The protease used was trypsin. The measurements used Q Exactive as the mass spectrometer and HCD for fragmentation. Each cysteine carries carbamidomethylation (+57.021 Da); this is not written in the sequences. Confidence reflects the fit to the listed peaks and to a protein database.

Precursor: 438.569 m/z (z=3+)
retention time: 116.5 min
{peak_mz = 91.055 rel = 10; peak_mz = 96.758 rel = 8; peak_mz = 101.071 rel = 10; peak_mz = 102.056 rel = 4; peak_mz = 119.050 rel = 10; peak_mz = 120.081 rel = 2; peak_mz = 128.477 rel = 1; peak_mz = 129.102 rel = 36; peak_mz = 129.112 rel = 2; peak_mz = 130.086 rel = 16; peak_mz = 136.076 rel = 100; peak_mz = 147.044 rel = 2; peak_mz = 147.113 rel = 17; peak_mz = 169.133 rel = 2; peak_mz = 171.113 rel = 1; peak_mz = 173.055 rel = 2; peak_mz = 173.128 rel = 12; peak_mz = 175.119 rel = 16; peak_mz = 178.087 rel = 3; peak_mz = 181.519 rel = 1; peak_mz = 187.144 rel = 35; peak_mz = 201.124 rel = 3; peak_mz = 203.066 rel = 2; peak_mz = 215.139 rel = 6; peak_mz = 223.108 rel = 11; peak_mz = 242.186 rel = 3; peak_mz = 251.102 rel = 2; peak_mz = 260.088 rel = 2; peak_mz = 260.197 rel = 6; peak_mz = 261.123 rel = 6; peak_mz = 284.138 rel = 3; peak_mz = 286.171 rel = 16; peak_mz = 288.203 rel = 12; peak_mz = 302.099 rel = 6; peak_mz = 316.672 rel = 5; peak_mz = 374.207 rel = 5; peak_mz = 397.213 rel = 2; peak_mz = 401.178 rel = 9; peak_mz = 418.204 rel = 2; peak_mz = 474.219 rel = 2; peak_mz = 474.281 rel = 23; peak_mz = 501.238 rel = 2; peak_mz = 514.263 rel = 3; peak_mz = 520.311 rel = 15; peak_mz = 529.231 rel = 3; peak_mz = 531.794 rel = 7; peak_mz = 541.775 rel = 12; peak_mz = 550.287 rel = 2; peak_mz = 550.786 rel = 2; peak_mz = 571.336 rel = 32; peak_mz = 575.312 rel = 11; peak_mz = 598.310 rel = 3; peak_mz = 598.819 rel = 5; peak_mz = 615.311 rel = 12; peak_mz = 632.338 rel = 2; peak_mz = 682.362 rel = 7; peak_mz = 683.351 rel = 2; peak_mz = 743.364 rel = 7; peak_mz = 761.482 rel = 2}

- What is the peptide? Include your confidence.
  {"TIREDQPWLR": 0.99}

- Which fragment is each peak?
  * 175.119 = y1
* 288.203 = y2
* 474.281 = y3
* 571.336 = y4
* 286.171 = y4(2+)
* 550.287 = y8(2+)
* 215.139 = b2
* 615.311 = b5
* 743.364 = b6
* 682.362 = y5-17
* 541.775 = y8-17(2+)
* 598.310 = y9-17(2+)
* 187.144 = a2
* 401.178 = int RED
* 514.263 = int IRED
* 101.071 = immonium Q
* 102.056 = immonium E
* 550.786 = y8(2+) M+1

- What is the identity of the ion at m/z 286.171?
  The ion y4(2+) gives the peak at m/z 286.171; it corresponds to the last 4 residues (PWLR), charge 2+.

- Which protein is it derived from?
  glutamate carboxypeptidase II (TRIADDRAFT_64334, B3SAI0, Trichoplax adhaerens), residues 576 to 585.

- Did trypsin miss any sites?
  Yes, 1; the enzyme did not cut after R3.